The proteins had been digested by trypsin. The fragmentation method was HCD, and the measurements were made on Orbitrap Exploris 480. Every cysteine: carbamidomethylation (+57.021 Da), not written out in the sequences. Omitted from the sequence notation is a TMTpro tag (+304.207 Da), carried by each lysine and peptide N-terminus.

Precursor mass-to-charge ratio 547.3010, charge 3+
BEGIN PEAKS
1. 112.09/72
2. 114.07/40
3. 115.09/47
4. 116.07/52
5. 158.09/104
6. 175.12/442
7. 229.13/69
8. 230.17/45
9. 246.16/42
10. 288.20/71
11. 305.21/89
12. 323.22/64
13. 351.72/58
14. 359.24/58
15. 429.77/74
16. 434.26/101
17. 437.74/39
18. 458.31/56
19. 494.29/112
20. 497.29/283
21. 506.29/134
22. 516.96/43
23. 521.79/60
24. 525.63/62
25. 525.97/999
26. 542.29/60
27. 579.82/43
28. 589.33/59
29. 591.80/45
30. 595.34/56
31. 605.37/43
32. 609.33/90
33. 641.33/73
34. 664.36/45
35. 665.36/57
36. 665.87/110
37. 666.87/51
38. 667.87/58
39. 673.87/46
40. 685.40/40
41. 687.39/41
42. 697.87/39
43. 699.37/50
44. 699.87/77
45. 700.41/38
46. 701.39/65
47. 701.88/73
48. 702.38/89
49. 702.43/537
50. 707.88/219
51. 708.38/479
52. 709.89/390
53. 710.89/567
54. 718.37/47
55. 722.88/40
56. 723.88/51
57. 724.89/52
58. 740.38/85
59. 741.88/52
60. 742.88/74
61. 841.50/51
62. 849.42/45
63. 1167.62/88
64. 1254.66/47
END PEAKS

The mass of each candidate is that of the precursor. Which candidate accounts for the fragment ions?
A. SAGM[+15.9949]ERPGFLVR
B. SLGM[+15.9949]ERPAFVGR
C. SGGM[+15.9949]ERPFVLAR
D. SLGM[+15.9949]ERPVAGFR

Choice C, SGGM[+15.9949]ERPFVLAR. b and y ions that find a matching peak: 1 for A, 1 for B, 13 for C and 1 for D.

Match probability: 0.99
What each peak is: 112.09 = immonium R-NH3; 158.09 = y1-NH3; 175.12 = y1; 229.13 = y2-NH3; 246.16 = y2; 305.21 = tag ion; 351.72 = y6 2+; 359.24 = y3; 429.77 = y7 2+; 458.31 = y4; 494.29 = y8 2+; 506.29 = b3; 525.97 = parent-CH4SO 3+; 589.33 = b4-CH4SO; 591.80 = b8 2+; 605.37 = y5; 641.33 = b9 2+; 685.40 = y6-NH3; 697.87 = b10 2+; 702.43 = y6; 718.37 = b5-CH4SO; 841.50 = y7-NH3